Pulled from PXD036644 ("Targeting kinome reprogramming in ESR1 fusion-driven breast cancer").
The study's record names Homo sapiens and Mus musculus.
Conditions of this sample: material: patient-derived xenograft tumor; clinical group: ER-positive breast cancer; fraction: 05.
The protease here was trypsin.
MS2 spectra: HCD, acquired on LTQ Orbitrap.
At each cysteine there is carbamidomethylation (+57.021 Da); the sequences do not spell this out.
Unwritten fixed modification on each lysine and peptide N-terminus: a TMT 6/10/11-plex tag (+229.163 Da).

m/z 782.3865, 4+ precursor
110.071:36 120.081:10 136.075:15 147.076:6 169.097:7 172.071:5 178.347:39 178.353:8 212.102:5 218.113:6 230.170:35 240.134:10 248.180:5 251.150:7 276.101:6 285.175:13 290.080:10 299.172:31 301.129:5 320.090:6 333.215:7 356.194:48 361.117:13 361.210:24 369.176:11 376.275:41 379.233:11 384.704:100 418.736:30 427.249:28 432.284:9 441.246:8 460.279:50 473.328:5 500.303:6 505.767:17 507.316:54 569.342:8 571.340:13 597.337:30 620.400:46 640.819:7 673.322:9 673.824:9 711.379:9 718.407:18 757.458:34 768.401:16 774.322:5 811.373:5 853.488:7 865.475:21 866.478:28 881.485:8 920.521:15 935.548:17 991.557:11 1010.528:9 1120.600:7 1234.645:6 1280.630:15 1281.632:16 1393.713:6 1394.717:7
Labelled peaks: 110.071: imm H; 136.075: imm Y; 172.071: int NG; 230.170: intact tag; 251.150: int HL; 276.101: int M[+15.9949]Q; 290.080: int CE; 299.172: b3++; 301.129: int YH; 320.090: int GDM[+15.9949]; 333.215: a1; 356.194: b4++; 361.117: int CEA; 361.210: b1; 376.275: y1; 379.233: y4++; 384.704: b5++; 432.284: a2; 441.246: b6++; 460.279: b2; 505.767: b7++; 507.316: y2; 569.342: a3; 597.337: b3; 620.400: y3; 640.819: y8++; 673.322: b10++; 673.824: b10++ M+1; 711.379: b4; 757.458: y4; 768.401: b5; 853.488: a6; 881.485: b6; 920.521: y5; 991.557: y6; 1010.528: b7; 1120.600: y7; 1280.630: y8; 1281.632: y8 M+1; 1393.713: y9; 1394.717: y9 M+1
Candidate peptides: {"MVHNGIEYGDM[+15.9949]QLICEAYHLMK": "99%"}
Molecular formula: C131[13C]8H218N32[15N]2O39S4
Calculated monoisotopic mass: 3125.5212 Da
Error: -1.4 ppm
Explained intensity: 73%
Bonds covered: 17 of 21
Precursor neutral mass: 3125.517 Da
Order taken from the database: Y8-D10, M11-L13